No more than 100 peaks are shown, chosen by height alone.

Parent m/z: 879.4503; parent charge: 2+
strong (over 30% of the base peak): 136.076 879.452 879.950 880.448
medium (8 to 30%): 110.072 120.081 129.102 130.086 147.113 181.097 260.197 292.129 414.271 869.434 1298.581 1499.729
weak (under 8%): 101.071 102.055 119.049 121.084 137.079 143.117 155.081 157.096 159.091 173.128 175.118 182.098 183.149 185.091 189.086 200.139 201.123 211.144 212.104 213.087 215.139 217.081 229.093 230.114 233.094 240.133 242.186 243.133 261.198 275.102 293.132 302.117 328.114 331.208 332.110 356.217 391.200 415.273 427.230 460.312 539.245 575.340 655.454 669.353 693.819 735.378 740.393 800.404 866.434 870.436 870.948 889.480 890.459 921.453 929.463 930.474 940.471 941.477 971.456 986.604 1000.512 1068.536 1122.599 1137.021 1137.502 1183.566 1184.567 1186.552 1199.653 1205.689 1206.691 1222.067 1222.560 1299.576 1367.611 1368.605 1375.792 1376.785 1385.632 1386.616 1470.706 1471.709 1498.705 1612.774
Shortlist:
1) [+27.9949]-IERELAEAQDDSILK 0.60
2) something unlisted 0.40
What each peak is: 101.071 -> imm Q, 102.055 -> imm E, 129.102 -> y1-H2O, 130.086 -> y1-NH3, 147.113 -> y1, 242.186 -> y2-H2O, 243.133 -> a2, 260.197 -> y2, 261.198 -> y2 iso1, 427.230 -> b3, 460.312 -> y4, 539.245 -> b4-NH3, 575.340 -> y5, 669.353 -> b5, 735.378 -> y13-H2O++, 740.393 -> b6, 800.404 -> y7-H2O, 869.434 -> b7, 870.436 -> b7 iso1, 879.452 -> prec++, 940.471 -> b8, 941.477 -> b8 iso1, 1068.536 -> b9, 1183.566 -> b10, 1184.567 -> b10 iso1, 1298.581 -> b11, 1299.576 -> b11 iso1, 1367.611 -> b12-H2O, 1368.605 -> b12-H2O iso1, 1385.632 -> b12, 1470.706 -> a13, 1471.709 -> a13 iso1, 1498.705 -> b13

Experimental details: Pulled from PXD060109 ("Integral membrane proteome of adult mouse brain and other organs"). Sampled organism(s): Mus musculus. Sample details: genotype: wild type; material: heart; extract: integral membrane fraction (carbonate-extracted); time: adult. The protein sample was treated with trypsin for digestion.